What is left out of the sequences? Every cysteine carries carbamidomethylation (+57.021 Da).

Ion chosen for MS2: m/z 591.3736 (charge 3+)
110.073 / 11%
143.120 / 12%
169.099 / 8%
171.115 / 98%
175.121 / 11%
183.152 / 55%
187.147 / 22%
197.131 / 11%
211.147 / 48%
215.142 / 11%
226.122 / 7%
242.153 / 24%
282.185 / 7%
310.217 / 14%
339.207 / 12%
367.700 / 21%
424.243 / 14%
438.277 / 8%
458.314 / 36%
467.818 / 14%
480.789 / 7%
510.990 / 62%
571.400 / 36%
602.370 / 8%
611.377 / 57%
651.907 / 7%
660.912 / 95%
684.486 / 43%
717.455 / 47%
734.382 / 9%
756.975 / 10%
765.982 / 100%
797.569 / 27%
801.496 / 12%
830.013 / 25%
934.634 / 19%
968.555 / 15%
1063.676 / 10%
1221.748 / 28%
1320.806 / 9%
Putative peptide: LGAPLVGTEHLLLGLLR (99%)
Formula: C82H142N22O21
Precursor mass error: +15.2 ppm
Bond coverage: 13 of 16
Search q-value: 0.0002
Precursor neutral mass: 1771.099 Da
Order not shown by the fragments: G7-T8, G14-L16
Peak labels:
| m/z | ion |
|---|---|
| 765.982 | y14++ |
| 171.115 | b2 |
| 660.912 | y12++ |
| 510.990 | y14+++ |
| 611.377 | y11++ |
| 183.152 | int. PL-CO |
| 211.147 | int. PL |
| 717.455 | y13++ |
| 684.486 | y6 |
| 571.400 | y5 |
| 458.314 | y4 |
| 1221.748 | y11 |
| 797.569 | y7 |
| 830.013 | y16++ |
| 242.153 | b3 |
| 934.634 | y8 |
| 467.818 | y8++ |
| 310.217 | int. PLV |
| 339.207 | b4 |
| 143.120 | a2 |
| 801.496 | y15++ |
| 175.121 | y1 |
| 110.073 | H immonium |
| 756.975 | y14-H2O++ |
| 1063.676 | y9 |
| 1320.806 | y12 |
| 169.099 | int. AP |
| 602.370 | y11-H2O++ |
| 226.122 | int. GAP |
| 651.907 | y12-H2O++ |
| 282.185 | int. APL |

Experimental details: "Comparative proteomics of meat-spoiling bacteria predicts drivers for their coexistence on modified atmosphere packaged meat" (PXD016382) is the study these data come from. Digest: trypsin. Instrument = Q Exactive HF-X; fragmentation = HCD.